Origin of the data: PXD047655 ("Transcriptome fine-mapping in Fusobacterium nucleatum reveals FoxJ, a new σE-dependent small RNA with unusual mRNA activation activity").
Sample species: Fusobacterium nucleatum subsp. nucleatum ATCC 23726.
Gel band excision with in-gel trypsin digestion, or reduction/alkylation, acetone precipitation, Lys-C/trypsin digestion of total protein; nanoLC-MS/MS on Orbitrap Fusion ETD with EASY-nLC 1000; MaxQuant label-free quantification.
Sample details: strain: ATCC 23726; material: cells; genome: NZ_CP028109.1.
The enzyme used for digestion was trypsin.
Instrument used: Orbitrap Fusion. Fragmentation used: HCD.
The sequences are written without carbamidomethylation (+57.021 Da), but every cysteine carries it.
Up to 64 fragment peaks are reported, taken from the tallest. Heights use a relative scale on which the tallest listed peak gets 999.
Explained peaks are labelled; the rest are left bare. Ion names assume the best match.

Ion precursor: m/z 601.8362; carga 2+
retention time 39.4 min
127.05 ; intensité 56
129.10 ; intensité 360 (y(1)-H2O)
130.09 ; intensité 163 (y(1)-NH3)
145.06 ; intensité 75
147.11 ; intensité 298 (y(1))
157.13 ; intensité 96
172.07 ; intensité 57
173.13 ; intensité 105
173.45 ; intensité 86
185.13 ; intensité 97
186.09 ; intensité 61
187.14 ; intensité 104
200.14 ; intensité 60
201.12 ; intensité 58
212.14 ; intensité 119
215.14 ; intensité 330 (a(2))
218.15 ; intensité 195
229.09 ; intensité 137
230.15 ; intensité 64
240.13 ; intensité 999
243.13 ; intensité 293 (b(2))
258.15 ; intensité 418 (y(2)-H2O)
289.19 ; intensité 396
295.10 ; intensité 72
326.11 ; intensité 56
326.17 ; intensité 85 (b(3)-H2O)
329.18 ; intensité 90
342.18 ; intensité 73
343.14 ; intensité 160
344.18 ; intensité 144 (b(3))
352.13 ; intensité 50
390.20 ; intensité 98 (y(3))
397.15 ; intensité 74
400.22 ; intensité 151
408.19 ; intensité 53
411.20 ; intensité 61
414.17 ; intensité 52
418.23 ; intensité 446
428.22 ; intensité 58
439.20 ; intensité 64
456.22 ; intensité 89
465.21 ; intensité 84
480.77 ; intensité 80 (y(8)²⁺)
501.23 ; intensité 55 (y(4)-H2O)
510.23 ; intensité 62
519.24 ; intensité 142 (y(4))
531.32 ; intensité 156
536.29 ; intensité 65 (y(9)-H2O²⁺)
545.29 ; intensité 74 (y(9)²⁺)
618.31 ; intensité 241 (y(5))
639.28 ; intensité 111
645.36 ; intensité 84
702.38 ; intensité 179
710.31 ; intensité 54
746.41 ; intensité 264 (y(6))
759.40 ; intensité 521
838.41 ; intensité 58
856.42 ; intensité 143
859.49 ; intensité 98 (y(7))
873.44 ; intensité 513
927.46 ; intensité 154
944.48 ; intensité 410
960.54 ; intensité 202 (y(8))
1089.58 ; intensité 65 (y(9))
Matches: {"IETLKVENEK": "confident"}
Elemental formula: C52H91N13O19 | Backbone bonds with an ion: 8 of 9 | Source protein: Autotransporter beta-domain protein (HMPREF0397_1283, D5RDJ8) | Location: 61-70 | Protein's organism: Fusobacterium nucleatum | Observed mass: 1201.658 Da | Order not fixed by the main ion series: N8-E9
Likely also present: GSIANGGNIEAAK, charge 2, m/z 601.31; its peaks: b(2) 145.06, y(2) 218.15, y(3) 289.19, b(4) 329.18, y(4) 418.23, y(5) 531.32, y(6) 645.36, y(7) 702.38, y(8) 759.40, y(9) 873.44, y(10) 944.48